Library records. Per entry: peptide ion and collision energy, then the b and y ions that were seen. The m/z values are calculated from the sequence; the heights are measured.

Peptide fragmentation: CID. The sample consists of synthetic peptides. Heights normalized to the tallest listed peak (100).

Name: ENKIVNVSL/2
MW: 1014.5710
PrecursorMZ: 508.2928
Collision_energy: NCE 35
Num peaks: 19
219.134 100 y2
243.140 2 b4++
244.093 2 b2
318.202 23 y3
372.188 5 b3
386.750 2 y7++
399.229 9 b7++
432.245 96 y4
442.745 65 b8++
443.771 7 y8++
485.272 18 b4
531.314 25 y5
584.340 42 b5
644.398 8 y6
698.383 11 b6
772.493 10 y7
797.452 51 b7
884.484 12 b8
886.536 4 y8

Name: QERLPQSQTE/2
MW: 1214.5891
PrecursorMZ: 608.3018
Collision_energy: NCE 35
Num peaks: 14
249.108 43 y2
258.108 4 b2
377.167 7 y3
414.210 18 b3
464.199 21 y4
484.251 21 b8++
527.294 68 b4
534.775 100 b9++
689.310 68 y6
752.405 36 b6
802.394 14 y7
839.437 14 b7
958.495 11 y8
967.496 43 b8

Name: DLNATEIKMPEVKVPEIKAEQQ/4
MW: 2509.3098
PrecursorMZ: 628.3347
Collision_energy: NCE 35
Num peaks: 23
229.118 3 b2
343.161 2 b3
414.198 3 b4
443.237 2 b8++
471.748 2 y8++
498.944 12 y13+++
542.624 2 y14+++
585.330 5 y10++
634.864 1 y11++
666.031 1 y17+++
671.340 2 b12++
699.385 18 y12++
723.393 6 y19+++
746.068 2 b20+++
747.912 19 y13++
757.373 2 b7
761.407 100 y20+++
784.921 1 b14++
788.754 7 b21+++
813.432 4 y14++
885.468 2 b8
942.489 3 y8
1016.508 2 b9

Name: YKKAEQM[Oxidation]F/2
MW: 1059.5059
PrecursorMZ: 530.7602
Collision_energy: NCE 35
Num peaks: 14
166.086 3 y1
292.166 36 b2
313.122 21 y2
385.181 3 y6++
420.261 9 b3
441.180 12 y3
448.221 61 b7++
449.229 21 y7++
491.298 24 b4
620.340 24 b5
641.260 12 y5
748.399 24 b6
769.355 100 y6
897.450 3 y7

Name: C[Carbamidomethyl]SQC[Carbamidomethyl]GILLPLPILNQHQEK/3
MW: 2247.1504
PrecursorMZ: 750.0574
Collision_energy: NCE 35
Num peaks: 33
248.070 2 b2
376.129 8 b3
392.191 1 y6++
404.214 2 y3
448.733 2 y7++
536.159 10 b4
541.273 3 y4
553.801 28 y9++
593.181 4 b5
610.343 1 y10++
658.870 90 y11++
669.331 4 y5
706.265 17 b6
715.412 55 y12++
771.954 100 y13++
783.374 7 y6
819.349 15 b7
828.496 21 y14++
857.007 75 y15++
896.458 5 y7
922.979 3 b16++
932.433 19 b8
937.022 70 y16++
1001.051 17 y17++
1009.543 2 y8
1029.486 1 b9
1044.567 4 y18++
1051.530 3 b18++
1106.595 32 y9
1142.570 5 b10
1219.679 1 y10
1316.732 16 y11
1352.707 1 b12

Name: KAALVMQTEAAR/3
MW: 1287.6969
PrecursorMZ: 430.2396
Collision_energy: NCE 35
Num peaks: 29
159.100 3 y3++
175.119 5 y1
200.139 2 b2
223.622 2 y4++
242.168 2 b5++
246.156 8 y2
271.176 2 b3
274.145 13 y5++
307.688 16 b6++
317.193 39 y3
338.175 15 y6++
371.718 36 b7++
384.261 15 b4
403.695 43 y7++
422.241 25 b8++
446.236 42 y4
453.229 7 y8++
483.329 100 b5
486.763 34 b9++
509.771 2 y9++
522.281 10 b10++
545.290 2 y10++
547.283 61 y5
557.800 4 b11++
580.808 1 y11++
614.369 32 b6
675.342 14 y6
742.428 12 b7
843.476 2 b8

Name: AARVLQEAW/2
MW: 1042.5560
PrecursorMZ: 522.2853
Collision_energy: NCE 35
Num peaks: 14
205.097 35 y1
276.134 11 y2
299.183 5 b3
384.722 5 b7++
398.251 4 b4
405.177 7 y3
420.240 26 b8++
511.335 14 b5
533.235 8 y4
639.394 19 b6
646.320 2 y5
745.388 3 y6
768.436 17 b7
839.473 100 b8

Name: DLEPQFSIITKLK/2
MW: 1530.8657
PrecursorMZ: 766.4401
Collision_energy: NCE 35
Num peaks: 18
229.118 2 b2
358.161 2 b3
489.340 4 y4
539.337 1 y9++
587.863 100 y10++
602.424 5 y5
652.385 7 y11++
708.927 13 y12++
715.508 2 y6
730.341 3 b6
802.540 8 y7
930.457 1 b8
949.608 12 y8
1043.541 1 b9
1077.667 2 y9
1174.719 28 y10
1303.762 1 y11
1385.767 2 b12

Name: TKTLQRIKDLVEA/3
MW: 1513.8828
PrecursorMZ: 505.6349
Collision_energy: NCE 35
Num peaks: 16
219.098 3 y2
230.150 8 b2
421.266 1 b7++
431.250 3 y4
444.282 2 b4
472.282 4 y8++
485.314 5 b8++
542.827 5 b9++
592.854 5 y10++
599.369 9 b10++
643.377 60 y11++
648.904 100 b11++
674.372 1 y6
707.425 3 y12++
713.425 71 b12++
841.525 1 b7